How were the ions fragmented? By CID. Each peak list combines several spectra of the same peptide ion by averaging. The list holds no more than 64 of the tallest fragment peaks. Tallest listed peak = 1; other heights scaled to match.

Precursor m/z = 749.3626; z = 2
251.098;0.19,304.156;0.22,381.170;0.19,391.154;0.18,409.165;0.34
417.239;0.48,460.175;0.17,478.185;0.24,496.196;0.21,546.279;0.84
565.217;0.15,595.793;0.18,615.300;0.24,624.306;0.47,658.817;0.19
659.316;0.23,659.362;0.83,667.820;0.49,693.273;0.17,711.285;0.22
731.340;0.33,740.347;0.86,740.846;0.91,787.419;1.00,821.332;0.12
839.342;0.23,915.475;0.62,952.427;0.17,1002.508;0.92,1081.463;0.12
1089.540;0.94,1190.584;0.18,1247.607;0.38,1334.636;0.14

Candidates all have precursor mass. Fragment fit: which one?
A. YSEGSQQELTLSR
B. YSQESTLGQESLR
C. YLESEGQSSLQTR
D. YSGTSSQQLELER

D.

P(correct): 99%
What each peak is: y6 787.419 | y9 1089.540 | y8 1002.508 | parent-H2O++ isotope 740.846 | parent-H2O++ 740.347 | y4 546.279 | y5 659.362 | y7 915.475 | y12++ 667.820 | y3 417.239 | y11++ 624.306 | y11 1247.607 | b4 409.165 | b5-H2O 478.185 | y11-H2O++ 615.300 | y12-H2O++ isotope 659.316 | b8 839.342 | y2 304.156 | b7 711.285 | b5 496.196 | y12-H2O++ 658.817 | a4 381.170 | b2 251.098 | y10 1190.584 | b4-H2O 391.154 | y10++ 595.793 | b9 952.427 | b7-H2O 693.273 | b6-H2O 565.217 | y12 1334.636 | b10 1081.463 | b8-H2O 821.332